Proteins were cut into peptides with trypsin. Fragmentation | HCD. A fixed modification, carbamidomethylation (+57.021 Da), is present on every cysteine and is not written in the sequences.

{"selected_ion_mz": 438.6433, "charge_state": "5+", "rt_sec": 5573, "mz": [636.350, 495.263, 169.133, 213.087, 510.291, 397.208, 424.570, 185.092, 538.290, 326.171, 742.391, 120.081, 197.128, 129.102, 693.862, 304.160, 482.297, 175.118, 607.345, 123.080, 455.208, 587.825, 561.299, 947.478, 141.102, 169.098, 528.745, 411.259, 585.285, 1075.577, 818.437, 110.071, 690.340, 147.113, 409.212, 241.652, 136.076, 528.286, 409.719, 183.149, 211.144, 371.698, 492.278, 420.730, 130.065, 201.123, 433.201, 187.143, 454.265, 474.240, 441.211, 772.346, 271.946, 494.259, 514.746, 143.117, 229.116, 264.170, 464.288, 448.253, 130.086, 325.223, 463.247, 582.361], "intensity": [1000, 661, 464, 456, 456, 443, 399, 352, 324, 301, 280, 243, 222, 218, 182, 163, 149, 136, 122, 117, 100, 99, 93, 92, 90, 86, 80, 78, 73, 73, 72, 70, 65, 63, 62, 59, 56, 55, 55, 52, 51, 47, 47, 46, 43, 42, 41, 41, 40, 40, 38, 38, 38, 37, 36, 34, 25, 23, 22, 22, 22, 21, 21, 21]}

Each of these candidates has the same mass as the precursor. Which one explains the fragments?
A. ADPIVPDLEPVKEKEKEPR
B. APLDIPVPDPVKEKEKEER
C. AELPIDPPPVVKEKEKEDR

The answer is B. b and y ions that find a matching peak: 2 for A, 22 for B and 1 for C.

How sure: firm, 99%
Labelled peaks: a2 at 141.102; b2 at 169.098; int. PV-CO at 169.133; y1 at 175.118; int. PL-CO at 183.149; int. PD-CO at 185.092; int. PV at 197.128; int. LD-CO at 201.123; int. PL at 211.144; int. PD at 213.087; int. LD at 229.116; b3-H2O at 264.170; y2 at 304.160; int. PVK at 325.223; int. PLD at 326.171; b4 at 397.208; y6++ at 409.719; y10+++ at 424.570; y3 at 433.201; int. PVKE at 454.265; y7++ at 474.240; a5 at 482.297; b5-H2O at 492.278; y12+++ at 495.263; b5 at 510.291; y13+++ at 528.286; y8++ at 538.290; y4 at 561.299; int. PVKEK at 582.361; y9++ at 587.825; b6 at 607.345; y10++ at 636.350; y5 at 690.340; y11++ at 693.862; y12++ at 742.391; y6 at 818.437; y7 at 947.478; y8 at 1075.577